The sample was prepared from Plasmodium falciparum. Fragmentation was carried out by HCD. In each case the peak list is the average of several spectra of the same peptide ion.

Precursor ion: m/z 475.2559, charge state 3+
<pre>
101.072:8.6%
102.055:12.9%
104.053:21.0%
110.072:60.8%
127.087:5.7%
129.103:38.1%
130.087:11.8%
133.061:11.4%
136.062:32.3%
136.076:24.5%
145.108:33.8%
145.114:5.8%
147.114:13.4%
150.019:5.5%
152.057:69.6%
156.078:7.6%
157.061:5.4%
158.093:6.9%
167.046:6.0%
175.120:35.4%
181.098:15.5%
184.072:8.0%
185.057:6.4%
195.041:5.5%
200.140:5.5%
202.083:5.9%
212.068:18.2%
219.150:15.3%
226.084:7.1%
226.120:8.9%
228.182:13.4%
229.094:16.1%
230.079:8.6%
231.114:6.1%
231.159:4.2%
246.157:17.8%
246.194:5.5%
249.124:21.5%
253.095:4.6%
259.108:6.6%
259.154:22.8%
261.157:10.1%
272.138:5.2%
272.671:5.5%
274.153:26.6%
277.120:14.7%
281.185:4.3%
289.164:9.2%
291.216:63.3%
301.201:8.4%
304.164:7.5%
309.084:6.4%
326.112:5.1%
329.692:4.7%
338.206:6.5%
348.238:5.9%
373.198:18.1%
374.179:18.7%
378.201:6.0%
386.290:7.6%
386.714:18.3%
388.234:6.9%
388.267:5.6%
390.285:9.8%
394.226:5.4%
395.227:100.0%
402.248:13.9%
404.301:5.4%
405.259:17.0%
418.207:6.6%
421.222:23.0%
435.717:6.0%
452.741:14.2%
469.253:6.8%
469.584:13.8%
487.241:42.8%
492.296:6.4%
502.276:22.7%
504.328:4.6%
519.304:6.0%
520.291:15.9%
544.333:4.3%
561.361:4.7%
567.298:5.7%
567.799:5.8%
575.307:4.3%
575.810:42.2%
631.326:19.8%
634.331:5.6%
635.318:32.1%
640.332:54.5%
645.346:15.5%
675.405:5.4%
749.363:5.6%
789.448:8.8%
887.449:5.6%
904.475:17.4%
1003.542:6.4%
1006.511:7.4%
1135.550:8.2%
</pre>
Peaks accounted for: 175.12 (y(1) +R); 561.36 (y(3) +NK(itraq4)); 281.19 (y(3)^2); 675.41 (y(4) +N); 338.21 (y(4)^2); 789.45 (y(5) +N); 395.23 (y(5)^2); 904.48 (y(6) +D); 452.74 (y(6)^2); 1003.54 (y(7) +V); 502.28 (y(7)^2); 575.81 (y(8)^2 +F); 274.15 (b(1) +(itraq4)-E); 421.22 (b(2) +F); 520.29 (b(3) +V); 635.32 (b(4) +D); 749.36 (b(5) +N); 158.09 (y(1)-NH3); 544.33 (y(3)-NH3); 272.67 (y(3)-NH3^2); 329.69 (y(4)-NH3^2); 386.71 (y(5)-NH3^2); 887.45 (y(6)-NH3); 567.30 (y(8)-NH3^2); 246.16 (a(1)); 492.30 (a(3)); 469.25 (parent-H2O^3); 469.58 (parent-NH3^3); 102.06 (immonium E); 145.11 (cleaved tag); 567.80 (y(8)-NH3^2 13C)
Top candidate: (itraq4)-EFVDNNNK(itraq4)R (prob. 99%)
Modifications: an iTRAQ 4-plex tag on the N-terminus and an iTRAQ 4-plex tag on K8 | Bonds covered: 7 of 8 | Stretches of unproven order: N7-K8